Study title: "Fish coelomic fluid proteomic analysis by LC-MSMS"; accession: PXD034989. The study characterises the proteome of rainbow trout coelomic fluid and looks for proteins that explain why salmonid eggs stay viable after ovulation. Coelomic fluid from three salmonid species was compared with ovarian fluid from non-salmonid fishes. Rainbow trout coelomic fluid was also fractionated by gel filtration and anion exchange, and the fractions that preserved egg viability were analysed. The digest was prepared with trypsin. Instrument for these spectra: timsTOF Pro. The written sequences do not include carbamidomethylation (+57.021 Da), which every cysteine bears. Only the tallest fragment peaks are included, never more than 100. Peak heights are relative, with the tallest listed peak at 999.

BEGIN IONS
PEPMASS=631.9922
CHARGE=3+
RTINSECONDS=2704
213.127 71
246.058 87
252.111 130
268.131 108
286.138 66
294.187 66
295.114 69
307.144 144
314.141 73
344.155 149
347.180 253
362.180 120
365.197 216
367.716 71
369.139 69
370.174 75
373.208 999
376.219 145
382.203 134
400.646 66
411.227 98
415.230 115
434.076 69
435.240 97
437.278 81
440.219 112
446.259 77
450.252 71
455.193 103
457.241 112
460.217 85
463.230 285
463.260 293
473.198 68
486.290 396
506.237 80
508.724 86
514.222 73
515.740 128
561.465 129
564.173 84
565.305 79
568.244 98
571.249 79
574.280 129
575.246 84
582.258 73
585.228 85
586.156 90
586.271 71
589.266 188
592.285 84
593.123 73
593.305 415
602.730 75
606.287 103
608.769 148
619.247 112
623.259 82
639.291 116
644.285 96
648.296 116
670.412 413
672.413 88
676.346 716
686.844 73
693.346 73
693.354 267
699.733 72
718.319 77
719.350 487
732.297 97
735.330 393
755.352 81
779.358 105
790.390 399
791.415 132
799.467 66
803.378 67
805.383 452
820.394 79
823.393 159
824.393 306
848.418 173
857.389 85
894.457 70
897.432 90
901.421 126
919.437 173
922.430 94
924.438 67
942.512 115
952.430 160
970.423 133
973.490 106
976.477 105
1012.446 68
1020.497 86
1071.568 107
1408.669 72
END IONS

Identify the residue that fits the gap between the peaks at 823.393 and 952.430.
The gap comes to 129.037. The residue that fits is glutamate (E), residue mass 129.043.

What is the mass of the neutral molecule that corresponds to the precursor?
1892.955 Da, obtained as 3 × (m/z − 1.00728).

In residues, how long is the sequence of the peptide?
Residues: 17.

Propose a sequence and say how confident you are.
HNLVETEEGSQAIIPEK
Posterior probability: 99%

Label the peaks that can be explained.
252.111 b2; 347.180 b3-H2O; 365.197 b3; 373.208 y3; 486.290 y4; 565.305 a5; 593.305 b5; 639.291 b12-H2O++; 648.296 b12++; 670.412 y6; 676.346 b6-H2O; 805.383 b7-H2O; 823.393 b7; 924.438 a8; 952.430 b8; 1071.568 y10; 1408.669 b13
Another precursor seems to contribute: TQNVYELQEAGAQGVCK, charge 3, m/z 632.30; its peaks: 307.144 y2; 344.155 b3; 463.230 y4; 606.287 b5; 719.350 y7; 735.330 b6; 790.390 y8; 848.418 b7; 976.477 b8